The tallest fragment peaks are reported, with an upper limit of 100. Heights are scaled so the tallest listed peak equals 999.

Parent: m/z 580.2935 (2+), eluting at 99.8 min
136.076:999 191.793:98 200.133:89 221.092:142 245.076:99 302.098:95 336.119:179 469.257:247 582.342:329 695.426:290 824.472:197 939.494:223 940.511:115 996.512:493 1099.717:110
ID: YGDELIFFR
Confidence in the match: 0.98
Alternatives: n/a
Modified residues: none
Formula: C56H78N12O15
Calculated mass: 1158.5710 Da
Explained intensity: 89%
Bond coverage: 6 of 8
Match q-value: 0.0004
Residues the ladder does not order: F7-R9
Peak annotations: {"136.08": "imm(Y)", "221.09": "b2", "245.08": "internal-DE", "302.10": "internal-GDE", "336.12": "b3", "469.26": "y3", "582.34": "y4", "695.43": "y5", "824.47": "y6", "939.49": "y7", "996.51": "y8"}

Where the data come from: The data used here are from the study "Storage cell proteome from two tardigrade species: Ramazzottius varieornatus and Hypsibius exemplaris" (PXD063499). Species listed for the study: Ramazzottius varieornatus and Hypsibius exemplaris. The sample: material: storage cells; treatment: starved 48 h. Protease: trypsin. Acquired on Orbitrap Exploris 480 with HCD.